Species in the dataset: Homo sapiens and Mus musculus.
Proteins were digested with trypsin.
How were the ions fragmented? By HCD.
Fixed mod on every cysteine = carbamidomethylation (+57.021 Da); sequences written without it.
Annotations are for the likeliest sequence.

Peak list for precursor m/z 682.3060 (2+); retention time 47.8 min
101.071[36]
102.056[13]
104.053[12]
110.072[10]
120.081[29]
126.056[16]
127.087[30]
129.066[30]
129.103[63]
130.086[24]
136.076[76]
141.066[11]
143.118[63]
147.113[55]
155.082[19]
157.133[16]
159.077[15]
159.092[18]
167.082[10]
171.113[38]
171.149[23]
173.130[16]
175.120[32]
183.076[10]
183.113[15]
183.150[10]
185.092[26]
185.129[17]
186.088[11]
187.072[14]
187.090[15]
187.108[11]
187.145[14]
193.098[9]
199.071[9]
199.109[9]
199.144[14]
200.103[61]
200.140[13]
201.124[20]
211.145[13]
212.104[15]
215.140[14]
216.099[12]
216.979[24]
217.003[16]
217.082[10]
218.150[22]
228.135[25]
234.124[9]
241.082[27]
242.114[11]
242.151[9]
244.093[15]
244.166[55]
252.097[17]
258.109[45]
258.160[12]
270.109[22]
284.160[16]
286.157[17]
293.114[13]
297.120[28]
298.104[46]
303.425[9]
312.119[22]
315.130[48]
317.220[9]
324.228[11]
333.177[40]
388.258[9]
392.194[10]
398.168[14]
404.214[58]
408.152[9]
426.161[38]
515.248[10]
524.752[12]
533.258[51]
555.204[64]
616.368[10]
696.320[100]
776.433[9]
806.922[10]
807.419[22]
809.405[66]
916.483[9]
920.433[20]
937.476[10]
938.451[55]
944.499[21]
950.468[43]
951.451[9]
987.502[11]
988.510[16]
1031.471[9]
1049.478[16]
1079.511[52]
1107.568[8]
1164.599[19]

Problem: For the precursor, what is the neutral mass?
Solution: 1362.597 Da, found by subtracting 1.00728 from the m/z and multiplying the difference by 2.

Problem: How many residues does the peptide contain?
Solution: A total of 12 residues.

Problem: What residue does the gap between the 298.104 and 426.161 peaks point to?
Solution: That is a gap of 128.057, so it matches glutamine (Q) (residue mass 128.059).

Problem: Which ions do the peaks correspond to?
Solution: 696.320 (y6); 136.076 (immonium Y); 809.405 (y7); 555.204 (b5); 129.103 (y1-H2O); 404.214 (y4); 938.451 (y8); 147.113 (y1); 533.258 (y5); 315.130 (int. DAQ); 298.104 (b3); 258.109 (int. EAG); 333.177 (y3); 426.161 (b4); 101.071 (immonium Q); 130.086 (y1-NH3); 270.109 (a3); 920.433 (y8-H2O); 1049.478 (y9-NH3); 398.168 (a4); 102.056 (immonium E); 524.752 (y9-H2O++); 515.248 (y5-H2O); 408.152 (b4-H2O); 199.071 (a2)

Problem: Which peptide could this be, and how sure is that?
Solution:
  (pyro)-QDAQELYEAGEK (secure)

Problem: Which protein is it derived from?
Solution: Annexin A4 (Anxa4, P97429, Mus musculus), residues 173 to 184.

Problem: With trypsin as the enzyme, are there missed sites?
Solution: None were missed.